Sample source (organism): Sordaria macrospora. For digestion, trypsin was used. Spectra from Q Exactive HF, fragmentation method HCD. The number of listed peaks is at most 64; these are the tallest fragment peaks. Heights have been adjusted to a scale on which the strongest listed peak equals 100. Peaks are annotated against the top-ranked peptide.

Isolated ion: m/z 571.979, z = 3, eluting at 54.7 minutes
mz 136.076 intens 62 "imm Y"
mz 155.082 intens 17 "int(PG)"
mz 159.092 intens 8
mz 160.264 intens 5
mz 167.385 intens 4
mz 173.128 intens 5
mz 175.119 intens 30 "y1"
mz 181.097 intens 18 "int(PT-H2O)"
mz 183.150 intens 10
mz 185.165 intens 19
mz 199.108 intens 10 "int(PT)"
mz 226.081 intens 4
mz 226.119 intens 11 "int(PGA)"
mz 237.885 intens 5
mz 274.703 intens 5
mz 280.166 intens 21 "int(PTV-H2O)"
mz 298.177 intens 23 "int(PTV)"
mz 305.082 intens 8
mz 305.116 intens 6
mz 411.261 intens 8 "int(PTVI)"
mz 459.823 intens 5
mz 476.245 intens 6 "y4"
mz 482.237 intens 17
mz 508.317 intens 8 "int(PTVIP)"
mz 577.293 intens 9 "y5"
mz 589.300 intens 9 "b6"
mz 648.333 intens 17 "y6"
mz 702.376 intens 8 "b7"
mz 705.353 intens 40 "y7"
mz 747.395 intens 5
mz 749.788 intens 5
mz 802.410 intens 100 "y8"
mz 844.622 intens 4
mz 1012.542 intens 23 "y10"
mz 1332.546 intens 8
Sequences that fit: {"AGYPTVIPIPGATTAER": 0.99}
Modified residues: none
Calculated mass: 1712.9097 Da
Backbone bonds with an ion: 8 of 16
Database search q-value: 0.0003
Measured neutral mass: 1712.915 Da